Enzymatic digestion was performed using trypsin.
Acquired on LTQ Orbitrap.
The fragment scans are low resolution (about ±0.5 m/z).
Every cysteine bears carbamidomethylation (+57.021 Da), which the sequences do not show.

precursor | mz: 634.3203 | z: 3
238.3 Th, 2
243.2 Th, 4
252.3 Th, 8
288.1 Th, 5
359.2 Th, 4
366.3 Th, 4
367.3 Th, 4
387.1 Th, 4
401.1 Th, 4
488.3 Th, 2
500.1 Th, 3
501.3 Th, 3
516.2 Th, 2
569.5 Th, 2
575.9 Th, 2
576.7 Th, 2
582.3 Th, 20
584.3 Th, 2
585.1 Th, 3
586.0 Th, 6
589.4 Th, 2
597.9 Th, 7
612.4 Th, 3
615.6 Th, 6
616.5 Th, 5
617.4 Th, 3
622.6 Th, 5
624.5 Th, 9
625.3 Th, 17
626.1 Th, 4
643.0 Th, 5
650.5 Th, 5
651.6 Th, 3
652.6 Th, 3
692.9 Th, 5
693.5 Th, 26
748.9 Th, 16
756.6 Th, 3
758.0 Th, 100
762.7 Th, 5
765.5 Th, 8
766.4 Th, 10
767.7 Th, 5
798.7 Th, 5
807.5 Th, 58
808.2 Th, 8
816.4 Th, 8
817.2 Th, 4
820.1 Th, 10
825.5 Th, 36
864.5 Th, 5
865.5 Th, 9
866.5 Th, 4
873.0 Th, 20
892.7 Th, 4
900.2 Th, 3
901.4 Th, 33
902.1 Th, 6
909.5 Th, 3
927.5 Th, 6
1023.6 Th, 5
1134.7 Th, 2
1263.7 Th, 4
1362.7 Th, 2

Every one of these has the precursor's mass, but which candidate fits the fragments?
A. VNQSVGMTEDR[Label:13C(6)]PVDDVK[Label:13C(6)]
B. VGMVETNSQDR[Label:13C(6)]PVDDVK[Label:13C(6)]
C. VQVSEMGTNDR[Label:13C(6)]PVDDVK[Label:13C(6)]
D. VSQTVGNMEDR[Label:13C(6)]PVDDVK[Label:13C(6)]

Best fit: B
Compare the matched b and y ions: 8 for A, 16 for B, 7 for C and 8 for D.

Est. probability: 99%
Identified fragments: 252.3: y2, 288.1: b3, 367.3: y3, 387.1: b4, 516.2: b5, 582.3: y15+++, 586.0: y10++, 612.4: b11++, 643.0: y11++, 693.5: y12++, 748.9: y13-H2O++, 758.0: y13++, 807.5: y14++, 825.5: b15++, 873.0: y15++, 901.4: y16++